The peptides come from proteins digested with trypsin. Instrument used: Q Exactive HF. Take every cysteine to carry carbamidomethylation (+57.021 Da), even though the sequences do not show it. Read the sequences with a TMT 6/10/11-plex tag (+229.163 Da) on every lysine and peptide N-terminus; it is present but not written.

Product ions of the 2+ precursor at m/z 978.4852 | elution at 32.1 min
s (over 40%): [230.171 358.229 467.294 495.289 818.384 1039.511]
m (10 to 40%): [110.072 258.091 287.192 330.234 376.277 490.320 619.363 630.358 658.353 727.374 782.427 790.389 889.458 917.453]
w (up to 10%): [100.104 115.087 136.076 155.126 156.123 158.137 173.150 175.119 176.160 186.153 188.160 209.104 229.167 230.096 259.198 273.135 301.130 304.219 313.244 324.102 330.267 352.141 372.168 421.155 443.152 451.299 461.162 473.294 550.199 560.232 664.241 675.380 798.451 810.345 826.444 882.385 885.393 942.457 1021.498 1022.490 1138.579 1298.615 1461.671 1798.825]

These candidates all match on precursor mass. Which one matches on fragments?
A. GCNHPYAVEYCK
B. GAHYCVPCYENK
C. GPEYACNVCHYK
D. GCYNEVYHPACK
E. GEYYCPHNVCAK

The answer is B. Matching the b and y ions to the spectrum gives 2 for A, 15 for B, 2 for C, 2 for D and 2 for E.

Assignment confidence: 99%
Labelled peaks: {"376.277": "y1", "490.320": "y2", "619.363": "y3", "782.427": "y4", "942.457": "y5", "1039.511": "y6", "1138.579": "y7", "1298.615": "y8", "1461.671": "y9", "287.192": "b1", "358.229": "b2", "495.289": "b3", "658.353": "b4", "818.384": "b5", "917.453": "b6", "473.294": "y2-NH3", "1021.498": "y6-H2O", "1022.490": "y6-NH3", "259.198": "a1", "330.234": "a2", "467.294": "a3", "630.358": "a4", "790.389": "a5", "889.458": "a6", "209.104": "AH internal", "230.096": "PC-CO internal", "258.091": "PC internal", "273.135": "HY-CO internal", "301.130": "HY internal", "324.102": "YC internal", "372.168": "AHY internal", "421.155": "PCY internal", "461.162": "HYC internal", "550.199": "PCYE internal", "560.232": "HYCV internal", "664.241": "PCYEN internal", "110.072": "Imm-H", "136.076": "Imm-Y", "230.171": "cleaved tag"}